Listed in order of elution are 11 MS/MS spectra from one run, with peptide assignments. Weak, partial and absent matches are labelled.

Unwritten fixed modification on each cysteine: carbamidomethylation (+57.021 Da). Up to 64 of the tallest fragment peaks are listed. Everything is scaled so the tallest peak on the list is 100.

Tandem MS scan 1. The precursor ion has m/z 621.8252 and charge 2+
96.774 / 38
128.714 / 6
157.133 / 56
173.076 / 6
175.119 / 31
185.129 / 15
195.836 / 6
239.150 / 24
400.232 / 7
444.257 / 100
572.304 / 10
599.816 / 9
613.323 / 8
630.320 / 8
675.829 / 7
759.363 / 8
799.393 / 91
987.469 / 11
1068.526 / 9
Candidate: VRDIEADTPAR
How sure: 99%
Other possibilities: none found
Modified residues: none | Bond coverage: 5 of 10 | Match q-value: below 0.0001 | Precursor neutral mass: 1241.636 Da | Residues whose order the peaks leave open: V1-R2, D3-I4, A6-D7, T8-A10
Matched peaks: 444.257 (y4), 799.393 (b7), 175.119 (y1), 239.150 (b2-NH3), 987.469 (y9), 1068.526 (b10), 759.363 (y7), 630.320 (y6), 613.323 (b5)

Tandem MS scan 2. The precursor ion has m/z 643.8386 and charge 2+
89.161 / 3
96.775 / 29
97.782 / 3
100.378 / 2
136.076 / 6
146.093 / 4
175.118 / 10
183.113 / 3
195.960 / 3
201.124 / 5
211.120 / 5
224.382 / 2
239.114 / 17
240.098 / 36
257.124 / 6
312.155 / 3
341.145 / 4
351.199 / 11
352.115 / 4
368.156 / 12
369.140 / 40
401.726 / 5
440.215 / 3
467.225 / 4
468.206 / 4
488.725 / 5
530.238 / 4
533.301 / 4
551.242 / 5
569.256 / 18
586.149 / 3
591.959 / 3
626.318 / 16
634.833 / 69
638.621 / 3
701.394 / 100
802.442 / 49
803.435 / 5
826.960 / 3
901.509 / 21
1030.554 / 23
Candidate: QQEVTPAGTSIR
How sure: 99%
Other possibilities: none found
Modified residues: none | Bond coverage: 6 of 11 | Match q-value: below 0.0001 | Precursor neutral mass: 1285.663 Da | Residues whose order the peaks leave open: P6-A7, G8-I11
Matched peaks: 701.394 (y7), 634.833 (p-H2O²⁺), 802.442 (y8), 369.140 (b3-NH3), 240.098 (b2-NH3), 1030.554 (y10), 901.509 (y9), 569.256 (b5-NH3), 239.114 (b2-H2O), 368.156 (b3-H2O), 351.199 (y7²⁺), 175.118 (y1), 257.124 (b2), 201.124 (int VT), 401.726 (y8²⁺), 533.301 (y5), 467.225 (b4-H2O), 468.206 (b4-NH3), 183.113 (int VT-H2O)

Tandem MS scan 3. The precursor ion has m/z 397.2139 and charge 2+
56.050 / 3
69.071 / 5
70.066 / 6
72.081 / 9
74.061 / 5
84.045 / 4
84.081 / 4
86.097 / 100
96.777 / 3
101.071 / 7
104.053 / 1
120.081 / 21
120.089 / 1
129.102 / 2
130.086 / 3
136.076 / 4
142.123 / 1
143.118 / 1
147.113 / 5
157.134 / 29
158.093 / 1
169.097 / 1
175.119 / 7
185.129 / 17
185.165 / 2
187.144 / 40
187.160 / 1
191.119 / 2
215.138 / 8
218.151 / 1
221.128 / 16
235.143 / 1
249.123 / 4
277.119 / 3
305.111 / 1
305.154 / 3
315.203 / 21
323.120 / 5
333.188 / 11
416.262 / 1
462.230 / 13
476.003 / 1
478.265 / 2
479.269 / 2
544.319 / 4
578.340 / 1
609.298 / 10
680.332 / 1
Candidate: IAFESAR
How sure: 99%
Other possibilities: none found
Modified residues: none | Bond coverage: 5 of 6 | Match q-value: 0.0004 | Precursor neutral mass: 792.413 Da | Residues whose order the peaks leave open: S5-A6
Matched peaks: 86.097 (imm(L/I)), 157.134 (a2), 120.081 (imm(F)), 185.129 (b2), 462.230 (y4), 333.188 (y3), 609.298 (y5), 175.119 (y1), 249.123 (int FE-CO), 84.045 (imm(E-H2O)), 277.119 (int FE), 305.154 (y5²⁺), 158.093 (y1-NH3), 680.332 (y6)

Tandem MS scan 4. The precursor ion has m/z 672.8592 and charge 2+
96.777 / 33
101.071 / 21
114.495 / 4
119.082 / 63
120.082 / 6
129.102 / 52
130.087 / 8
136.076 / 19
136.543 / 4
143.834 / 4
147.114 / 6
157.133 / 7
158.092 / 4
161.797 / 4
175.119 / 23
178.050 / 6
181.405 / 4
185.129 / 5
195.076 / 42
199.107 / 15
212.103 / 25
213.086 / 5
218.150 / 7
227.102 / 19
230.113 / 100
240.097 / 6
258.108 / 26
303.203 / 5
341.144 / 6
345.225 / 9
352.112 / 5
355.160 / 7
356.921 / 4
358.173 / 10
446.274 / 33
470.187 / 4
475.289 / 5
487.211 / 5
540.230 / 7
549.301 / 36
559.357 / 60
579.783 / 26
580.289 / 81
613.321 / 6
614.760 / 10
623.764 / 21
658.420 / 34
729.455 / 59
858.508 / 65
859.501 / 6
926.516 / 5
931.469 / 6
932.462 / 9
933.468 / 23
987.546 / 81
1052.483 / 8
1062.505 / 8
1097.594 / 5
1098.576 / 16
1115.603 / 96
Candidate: TQQEEAVITAVR
How sure: 99%
Other possibilities: none found
Modified residues: none | Bond coverage: 9 of 11 | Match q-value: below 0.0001 | Precursor neutral mass: 1343.704 Da | Residues whose order the peaks leave open: T1-Q2, A10-V11
Matched peaks: 230.113 (b2), 1115.603 (y10), 987.546 (y9), 858.508 (y8), 559.357 (y5), 729.455 (y7), 549.301 (y10-H2O²⁺), 658.420 (y6), 446.274 (y4), 258.108 (int QE), 212.103 (b2-H2O), 175.119 (y1), 101.071 (imm(Q)), 1098.576 (y10-NH3), 358.173 (b3), 345.225 (y3), 341.144 (b3-NH3), 240.097 (int QE-H2O), 613.321 (y11-H2O²⁺), 1097.594 (y10-H2O), 487.211 (b4), 213.086 (b2-NH3), 470.187 (b4-NH3), 158.092 (y1-NH3)

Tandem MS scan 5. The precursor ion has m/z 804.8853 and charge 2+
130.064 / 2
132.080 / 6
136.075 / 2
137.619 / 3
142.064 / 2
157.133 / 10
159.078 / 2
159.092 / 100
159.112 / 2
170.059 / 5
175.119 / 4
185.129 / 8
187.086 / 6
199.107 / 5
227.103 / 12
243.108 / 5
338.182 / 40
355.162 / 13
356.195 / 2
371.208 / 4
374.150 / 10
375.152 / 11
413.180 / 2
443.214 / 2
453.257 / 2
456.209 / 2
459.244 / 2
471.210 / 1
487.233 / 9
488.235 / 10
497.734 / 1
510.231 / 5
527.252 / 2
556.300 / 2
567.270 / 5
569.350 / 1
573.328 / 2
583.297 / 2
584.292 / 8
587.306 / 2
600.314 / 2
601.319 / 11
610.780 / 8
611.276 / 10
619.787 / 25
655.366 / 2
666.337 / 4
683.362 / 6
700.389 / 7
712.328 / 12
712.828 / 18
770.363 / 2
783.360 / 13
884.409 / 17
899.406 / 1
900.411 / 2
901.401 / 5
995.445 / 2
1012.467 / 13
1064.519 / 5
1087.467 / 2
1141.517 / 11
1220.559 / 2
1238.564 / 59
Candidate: ALWPEQTATTGDYR
How sure: 99%
Other possibilities: none found
Modified residues: none | Bond coverage: 11 of 13 | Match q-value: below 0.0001 | Precursor neutral mass: 1607.756 Da | Residues whose order the peaks leave open: A1-L2, G11-D12
Matched peaks: 159.092 (imm(W)), 1238.564 (y11), 338.182 (y2), 619.787 (y11²⁺), 712.828 (y12²⁺), 884.409 (y8), 783.360 (y7), 1012.467 (y9), 355.162 (int PEQ), 227.103 (int PE), 712.328 (y6), 375.152 (int TTGD), 1141.517 (y10), 611.276 (y5), 157.133 (a2), 185.129 (b2), 610.780 (y11-H2O²⁺), 199.107 (int PE-CO), 510.231 (y4), 371.208 (b3), 175.119 (y1), 413.180 (int WPE), 136.075 (imm(Y)), 456.209 (int PEQT), 995.445 (y9-NH3), 1220.559 (y11-H2O), 497.734 (y9-H2O²⁺)

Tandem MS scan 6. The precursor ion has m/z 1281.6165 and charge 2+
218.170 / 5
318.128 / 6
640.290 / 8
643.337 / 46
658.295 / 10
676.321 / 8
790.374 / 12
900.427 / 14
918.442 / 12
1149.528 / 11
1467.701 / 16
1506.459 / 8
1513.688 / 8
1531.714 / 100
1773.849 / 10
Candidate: TTDVTGTIELPEGVEMVM[Oxidation]PGDNIK
How sure: 80%
Other possibilities: TTDVTGTIELPEGVEM[Oxidation]VMPGDNIK (5%)
The peaks do not settle the modification site.
Precursor neutral mass: 2561.218 Da
Matched peaks under the best match: 1531.714 (y14), 643.337 (y6), 900.427 (b9-H2O), 918.442 (b9), 790.374 (y7), 1149.528 (y10), 1773.849 (y16), 658.295 (b7-H2O), 1513.688 (y14-H2O), 676.321 (b7), 318.128 (b3)

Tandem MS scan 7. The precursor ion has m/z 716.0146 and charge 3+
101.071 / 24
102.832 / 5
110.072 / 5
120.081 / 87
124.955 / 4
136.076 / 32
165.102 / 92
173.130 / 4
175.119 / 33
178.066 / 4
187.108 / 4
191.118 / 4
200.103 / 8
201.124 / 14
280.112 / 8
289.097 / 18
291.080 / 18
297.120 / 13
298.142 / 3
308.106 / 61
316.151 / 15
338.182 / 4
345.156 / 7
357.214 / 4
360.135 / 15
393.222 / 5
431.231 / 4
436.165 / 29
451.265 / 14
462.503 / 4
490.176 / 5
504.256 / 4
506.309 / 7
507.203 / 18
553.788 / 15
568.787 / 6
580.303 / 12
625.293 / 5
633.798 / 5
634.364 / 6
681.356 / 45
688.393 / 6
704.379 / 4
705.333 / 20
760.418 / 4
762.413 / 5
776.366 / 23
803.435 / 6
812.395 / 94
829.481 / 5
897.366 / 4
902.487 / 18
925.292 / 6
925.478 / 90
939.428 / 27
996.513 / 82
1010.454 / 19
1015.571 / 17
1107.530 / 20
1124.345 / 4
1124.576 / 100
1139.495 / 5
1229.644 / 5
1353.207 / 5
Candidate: HVGVLQGSTQEAYANETWR
How sure: 99%
Other possibilities: none found
Modified residues: none | Bond coverage: 9 of 18 | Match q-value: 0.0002 | Precursor neutral mass: 2145.022 Da | Residues whose order the peaks leave open: H1-V4, G7-Q10, N15-W18
Matched peaks: 175.119 (y1), 136.076 (imm(Y)), 939.428 (y7), 101.071 (imm(Q)), 776.366 (y6), 705.333 (y5), 1010.454 (y8), 506.309 (b5), 568.787 (b11²⁺), 634.364 (b6), 625.293 (y10-H2O²⁺), 393.222 (b4), 1139.495 (y9), 110.072 (imm(H)), 760.418 (b8-H2O), 431.231 (b9-H2O²⁺)
Likely also present: FCQALMTELYR, charge 2, m/z 716.34; its peaks: 308.106 (b2), 338.182 (y2), 436.165 (b3), 451.265 (y3), 507.203 (b4), 580.303 (y4), 681.356 (y5), 812.395 (y6), 925.478 (y7), 996.513 (y8), 1124.576 (y9)

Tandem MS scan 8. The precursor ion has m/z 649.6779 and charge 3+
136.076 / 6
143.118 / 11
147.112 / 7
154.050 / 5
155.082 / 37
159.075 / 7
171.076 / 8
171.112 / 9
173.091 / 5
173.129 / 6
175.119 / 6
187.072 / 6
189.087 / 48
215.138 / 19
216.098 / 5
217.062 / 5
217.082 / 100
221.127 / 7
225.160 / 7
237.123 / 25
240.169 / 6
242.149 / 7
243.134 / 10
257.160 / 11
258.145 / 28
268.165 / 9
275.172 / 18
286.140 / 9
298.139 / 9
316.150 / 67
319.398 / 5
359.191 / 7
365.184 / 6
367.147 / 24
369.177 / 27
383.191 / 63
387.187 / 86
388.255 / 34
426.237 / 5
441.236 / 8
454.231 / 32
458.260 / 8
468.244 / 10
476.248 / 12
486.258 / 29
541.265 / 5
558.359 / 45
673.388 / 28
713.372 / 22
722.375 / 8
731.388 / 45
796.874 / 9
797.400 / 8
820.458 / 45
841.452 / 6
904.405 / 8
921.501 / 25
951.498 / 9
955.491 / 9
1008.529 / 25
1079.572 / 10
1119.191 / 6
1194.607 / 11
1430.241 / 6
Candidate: SEVAVPGIDASTFDGIIQK
How sure: 90%
Other possibilities: none found
Modified residues: none | Bond coverage: 14 of 18 | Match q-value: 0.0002 | Precursor neutral mass: 1946.012 Da | Residues whose order the peaks leave open: S1-E2, P6-I8, G15-I16
Matched peaks: 217.082 (b2), 387.187 (b4), 316.150 (b3), 383.191 (int PGID), 189.087 (a2), 558.359 (y5), 820.458 (y7), 731.388 (y14²⁺), 155.082 (int PG), 388.255 (y3), 454.231 (int PGIDA), 486.258 (b5), 673.388 (y6), 258.145 (y2-NH3), 369.177 (b4-H2O), 921.501 (y8), 1008.529 (y9), 275.172 (y2), 1194.607 (y11), 257.160 (y2-H2O), 143.118 (int VA-CO), 1079.572 (y10), 468.244 (b5-H2O), 268.165 (int AVP), 298.139 (b3-H2O), 171.112 (int VA), 286.140 (int GID), 722.375 (y14-H2O²⁺), 458.260 (a5), 242.149 (int IQ), 359.191 (a4), 147.112 (y1), 159.075 (int AS), 187.072 (int DA), 541.265 (int PGIDAS)

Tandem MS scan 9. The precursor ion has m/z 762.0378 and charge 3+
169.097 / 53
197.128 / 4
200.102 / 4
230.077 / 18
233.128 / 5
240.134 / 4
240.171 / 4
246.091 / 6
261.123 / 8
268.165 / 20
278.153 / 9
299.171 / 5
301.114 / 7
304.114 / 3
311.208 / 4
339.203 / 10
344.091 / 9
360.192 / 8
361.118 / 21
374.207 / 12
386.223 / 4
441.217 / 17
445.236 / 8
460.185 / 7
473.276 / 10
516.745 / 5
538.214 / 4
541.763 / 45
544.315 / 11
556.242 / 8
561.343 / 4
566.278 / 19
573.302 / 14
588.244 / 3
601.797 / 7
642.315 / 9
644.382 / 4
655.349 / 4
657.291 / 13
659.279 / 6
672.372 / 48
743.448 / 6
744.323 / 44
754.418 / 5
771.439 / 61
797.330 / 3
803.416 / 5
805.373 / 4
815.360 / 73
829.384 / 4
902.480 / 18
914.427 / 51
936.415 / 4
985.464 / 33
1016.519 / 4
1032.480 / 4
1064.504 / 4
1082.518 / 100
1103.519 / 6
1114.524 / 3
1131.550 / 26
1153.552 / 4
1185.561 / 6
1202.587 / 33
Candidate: VPYIAQVMNDAPAVASTDYMK
How sure: 98%
Other possibilities: none found
Modified residues: none | Bond coverage: 18 of 20 | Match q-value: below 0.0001 | Precursor neutral mass: 2283.092 Da | Residues whose order the peaks leave open: V1-P2, M20-K21
Matched peaks: 1082.518 (y10), 815.360 (y7), 771.439 (b7), 169.097 (int AP), 914.427 (y8), 672.372 (b6), 541.763 (y10²⁺), 744.323 (y6), 1202.587 (b11), 985.464 (y9), 1131.550 (b10), 361.118 (int MND), 268.165 (int PAV), 902.480 (b8), 230.077 (int ND), 441.217 (y3), 573.302 (int PYIAQ), 657.291 (y5), 374.207 (int PYI), 544.315 (b5), 473.276 (b4), 339.203 (int APAV), 278.153 (y2), 556.242 (y4), 360.192 (b3), 261.123 (int PY), 460.185 (int VMND), 301.114 (int NDA), 246.091 (int MN), 743.448 (a7), 1185.561 (b11-NH3), 754.418 (b7-NH3), 299.171 (int AQV), 233.128 (int PY-CO), 655.349 (b6-NH3), 1153.552 (y11), 197.128 (b2), 1064.504 (y10-H2O), 200.102 (int AQ), 240.134 (int APA), 1016.519 (b9), 1114.524 (b10-NH3), 304.114 (int STD)

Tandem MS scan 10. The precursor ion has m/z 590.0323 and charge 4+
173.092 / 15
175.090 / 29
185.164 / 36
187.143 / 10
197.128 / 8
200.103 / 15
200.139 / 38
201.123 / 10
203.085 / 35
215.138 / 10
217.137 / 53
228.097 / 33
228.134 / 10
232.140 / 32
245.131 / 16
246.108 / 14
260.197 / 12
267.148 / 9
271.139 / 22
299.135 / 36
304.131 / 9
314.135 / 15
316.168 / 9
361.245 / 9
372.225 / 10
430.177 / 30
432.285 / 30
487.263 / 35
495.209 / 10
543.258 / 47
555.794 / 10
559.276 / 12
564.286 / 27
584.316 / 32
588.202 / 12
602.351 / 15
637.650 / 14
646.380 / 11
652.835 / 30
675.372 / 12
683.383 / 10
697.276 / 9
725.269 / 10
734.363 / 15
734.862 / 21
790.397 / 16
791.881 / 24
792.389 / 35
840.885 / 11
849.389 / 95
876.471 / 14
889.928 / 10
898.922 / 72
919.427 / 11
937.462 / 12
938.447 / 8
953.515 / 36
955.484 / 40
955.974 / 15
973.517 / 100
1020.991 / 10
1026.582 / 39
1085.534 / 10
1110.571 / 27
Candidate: SGTAMLVDDYGHHPTEVDATIK
How sure: 99%
Other possibilities: none found
Modified residues: none | Bond coverage: 15 of 21 | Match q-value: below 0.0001 | Precursor neutral mass: 2356.100 Da | Residues whose order the peaks leave open: S1-T3, G11-H12, T15-E16, V17-D18, I21-K22
Matched peaks: 973.517 (y9), 849.389 (y15²⁺), 898.922 (y16²⁺), 217.137 (int ML-CO), 543.258 (b6-H2O), 955.484 (y17²⁺), 299.135 (b4-H2O), 792.389 (y14²⁺ iso1), 203.085 (int AM), 487.263 (y9²⁺), 228.097 (b3-H2O), 432.285 (y4), 430.177 (b5-H2O), 652.835 (y12²⁺), 175.090 (int AM-CO), 1110.571 (y10), 791.881 (y14²⁺), 734.862 (y13²⁺ iso1), 245.131 (int ML), 173.092 (int TA), 734.363 (y13²⁺), 876.471 (y8), 246.108 (b3), 260.197 (y2), 646.380 (y6), 840.885 (y15-NH3²⁺), 889.928 (y16-H2O²⁺), 1020.991 (y18²⁺), 495.209 (int YGHH), 215.138 (int TI), 187.143 (int TI-CO), 555.794 (y10²⁺), 316.168 (int AML), 361.245 (y3), 304.131 (int TAM), 197.128 (int TI-H2O)
Likely also present: KGNANVVFFDGITAGEK, charge 3, m/z 589.64; its peaks: 584.316 (b6), 675.372 (y7), 683.383 (b7), 790.397 (y8), 937.462 (y9)

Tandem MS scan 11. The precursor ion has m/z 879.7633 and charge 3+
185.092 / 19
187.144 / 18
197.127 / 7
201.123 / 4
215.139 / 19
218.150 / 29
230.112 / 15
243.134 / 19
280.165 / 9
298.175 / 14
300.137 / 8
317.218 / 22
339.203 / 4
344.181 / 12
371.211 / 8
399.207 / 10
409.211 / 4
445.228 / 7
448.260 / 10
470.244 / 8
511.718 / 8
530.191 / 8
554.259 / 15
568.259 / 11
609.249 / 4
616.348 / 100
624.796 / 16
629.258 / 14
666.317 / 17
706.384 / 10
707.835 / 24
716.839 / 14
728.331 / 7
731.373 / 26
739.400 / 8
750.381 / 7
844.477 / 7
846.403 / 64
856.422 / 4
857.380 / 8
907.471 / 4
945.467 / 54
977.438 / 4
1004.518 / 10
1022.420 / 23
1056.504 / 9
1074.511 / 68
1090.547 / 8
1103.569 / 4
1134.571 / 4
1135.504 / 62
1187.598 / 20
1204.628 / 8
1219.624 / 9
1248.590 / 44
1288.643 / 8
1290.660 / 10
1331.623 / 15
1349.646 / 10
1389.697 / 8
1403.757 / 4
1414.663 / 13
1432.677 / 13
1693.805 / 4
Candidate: SAAYDFTHELLTTLEVDDPAMVAK
How sure: 99%
Other possibilities: none found
Modified residues: none | Bond coverage: 14 of 23 | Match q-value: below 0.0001 | Precursor neutral mass: 2636.268 Da | Residues whose order the peaks leave open: S1-A3, Y4-E9, P19-A20, A23-K24
Matched peaks: 616.348 (y6), 1074.511 (y10), 846.403 (y8), 1135.504 (b10), 945.467 (y9), 1248.590 (b11), 218.150 (y2), 731.373 (y7), 1022.420 (b9), 317.218 (y3), 1187.598 (y11), 243.134 (int EL), 215.139 (int LT), 187.144 (int LT-CO), 666.317 (b12-H2O²⁺), 624.796 (b11²⁺), 1331.623 (b12-H2O), 230.112 (b3), 716.839 (b13-H2O²⁺), 1432.677 (b13-H2O), 344.181 (int TLE), 568.259 (b10²⁺), 399.207 (int PAMV), 1349.646 (b12), 448.260 (y4), 1056.504 (y10-H2O), 1288.643 (y12), 300.137 (int PAM), 511.718 (b9²⁺), 470.244 (int PAMVA), 1389.697 (y13), 445.228 (int TTLE), 197.127 (int LT-H2O), 201.123 (y2-NH3)

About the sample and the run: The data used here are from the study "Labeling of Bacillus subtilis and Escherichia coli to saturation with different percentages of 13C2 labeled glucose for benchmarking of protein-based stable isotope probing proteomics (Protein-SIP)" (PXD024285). The study's record names Escherichia coli and Bacillus subtilis subsp. subtilis 6051-HGW. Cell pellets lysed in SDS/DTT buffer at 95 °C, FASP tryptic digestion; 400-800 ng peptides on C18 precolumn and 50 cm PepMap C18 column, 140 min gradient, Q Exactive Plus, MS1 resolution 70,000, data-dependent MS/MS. Sample conditions: strain: K12; material: cells; medium: M9 minimal medium with glucose; treatment: glucose-2-13C labeling; dose: 0% 13C2 glucose (natural abundance). Protein cleavage by trypsin. Instrument: Q Exactive Plus (fragmentation by HCD).